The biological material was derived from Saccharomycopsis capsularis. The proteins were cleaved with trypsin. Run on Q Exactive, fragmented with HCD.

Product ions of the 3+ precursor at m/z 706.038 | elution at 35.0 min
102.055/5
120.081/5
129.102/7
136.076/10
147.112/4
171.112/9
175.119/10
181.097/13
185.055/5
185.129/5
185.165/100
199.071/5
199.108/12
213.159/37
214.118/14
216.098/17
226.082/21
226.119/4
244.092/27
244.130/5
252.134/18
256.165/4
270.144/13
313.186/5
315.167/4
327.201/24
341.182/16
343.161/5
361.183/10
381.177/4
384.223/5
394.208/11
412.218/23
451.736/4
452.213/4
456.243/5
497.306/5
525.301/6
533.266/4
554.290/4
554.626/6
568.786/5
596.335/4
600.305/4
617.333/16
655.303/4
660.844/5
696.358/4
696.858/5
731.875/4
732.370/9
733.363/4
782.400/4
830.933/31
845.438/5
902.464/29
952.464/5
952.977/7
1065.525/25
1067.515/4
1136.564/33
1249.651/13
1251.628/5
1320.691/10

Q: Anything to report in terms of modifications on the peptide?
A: No.

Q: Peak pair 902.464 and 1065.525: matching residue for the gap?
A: Between the peaks lies a gap of 163.061, matching tyrosine (Y), for which the residue mass is 163.063.

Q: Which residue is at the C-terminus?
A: Arginine [R].

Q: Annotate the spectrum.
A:
- y1 +R, 175.12
- y3 +GE, 361.18
- y3²⁺, 181.10
- y5 +QK, 617.33
- y6 +D, 732.37
- y7 +L, 845.44
- y8 +G, 902.46
- y8²⁺, 451.74
- y9 +Y, 1065.53
- y9²⁺, 533.27
- y10 +A, 1136.56
- y10²⁺, 568.79
- y11 +I, 1249.65
- y12 +A, 1320.69
- y12²⁺, 660.84
- y13²⁺ +A, 696.36
- y14²⁺ +A, 731.88
- y15²⁺ +T, 782.40
- y16²⁺ +P, 830.93
- y18²⁺ +NE, 952.46
- b2 +IV, 213.16
- b3 +N, 327.20
- b4 +E, 456.24
- y5-NH3, 600.31
- a2, 185.17
- int(GL), 171.11
- int(AI), 185.13
- int(PT), 199.11
- int(VN), 214.12
- int(NE-CO), 216.10
- int(NE-H2O), 226.08
- int(TAA-H2O), 226.12
- int(NE), 244.09
- int(TAA), 244.13
- int(PTA-H2O), 252.13
- int(AAI), 256.17
- int(PTA), 270.14
- int(KGE), 315.17
- int(PTAA), 341.18
- int(VNE), 343.16
- int(PTAAA), 412.22
- int(PTAAAI), 525.30
- imm E, 102.06
- imm Y, 136.08
- y13²⁺ 13C, 696.86

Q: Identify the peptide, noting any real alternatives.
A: IVNEPTAAAIAYGLDQKGER
Conf.: very high, 99%

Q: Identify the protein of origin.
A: Endoplasmic reticulum chaperone BIP (DASC09_044940, A0AAV5QRU0, Saccharomycopsis crataegensis), residues 213 to 232.

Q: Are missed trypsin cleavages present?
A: 1; cleavage was missed after K17.

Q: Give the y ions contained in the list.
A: y1, y3, y5, y6, y7, y8, y9, y10, y11, y12, y13, y14, y15, y16 and y18.

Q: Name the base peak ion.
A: m/z 185.165 is due to a2, that is, the first 2 residues (IV), charge 1+, minus CO.